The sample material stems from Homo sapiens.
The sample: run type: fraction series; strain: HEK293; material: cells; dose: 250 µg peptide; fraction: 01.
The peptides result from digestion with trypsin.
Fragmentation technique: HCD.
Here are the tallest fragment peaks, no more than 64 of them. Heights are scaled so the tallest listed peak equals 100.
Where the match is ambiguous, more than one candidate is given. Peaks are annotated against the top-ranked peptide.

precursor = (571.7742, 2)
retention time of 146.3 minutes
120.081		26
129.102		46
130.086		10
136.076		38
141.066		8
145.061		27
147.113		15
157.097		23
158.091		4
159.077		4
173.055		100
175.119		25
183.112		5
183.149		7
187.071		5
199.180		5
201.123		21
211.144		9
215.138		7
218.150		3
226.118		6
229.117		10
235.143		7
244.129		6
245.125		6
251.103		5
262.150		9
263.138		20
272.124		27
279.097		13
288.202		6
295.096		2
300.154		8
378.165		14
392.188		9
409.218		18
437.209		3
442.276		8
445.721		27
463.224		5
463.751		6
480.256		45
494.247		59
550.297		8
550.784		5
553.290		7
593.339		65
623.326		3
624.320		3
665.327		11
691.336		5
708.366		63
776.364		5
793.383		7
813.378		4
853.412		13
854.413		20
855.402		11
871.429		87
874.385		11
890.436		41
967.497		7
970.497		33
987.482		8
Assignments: F immonium = 120.081; Y immonium = 136.076; a_1 = 145.061; y_1-NH3 = 158.091; b_1 = 173.055; y_1 = 175.119; internal DI-CO = 201.123; internal DI = 229.117; internal VY-CO = 235.143; a_2 = 244.129; y_2-NH3 = 245.125; internal YD-CO = 251.103; y_2 = 262.150; internal VY = 263.138; b_2 = 272.124; internal YD = 279.097; internal DIA = 300.154; internal VYD = 378.165; y_3-NH3 = 392.188; y_3 = 409.218; y_4 = 480.256; y_5 = 593.339; y_6-NH3 = 691.336; y_6 = 708.366; y_7-H2O = 853.412; y_7 = 871.429; y_8 = 970.497
Assignment: [Carbamyl]-EVYDIAFSR
Assignment confidence: confident
Mods: carbamylation on the N-terminus | Molecular formula: C51H75N13O17 | Theoretical neutral mass: 1141.5404 Da | Bond coverage: 8 of 8 | Source protein: DDB1- and CUL4-associated factor 7 (DCAF7, P61962) | Order not fixed by the main ion series: none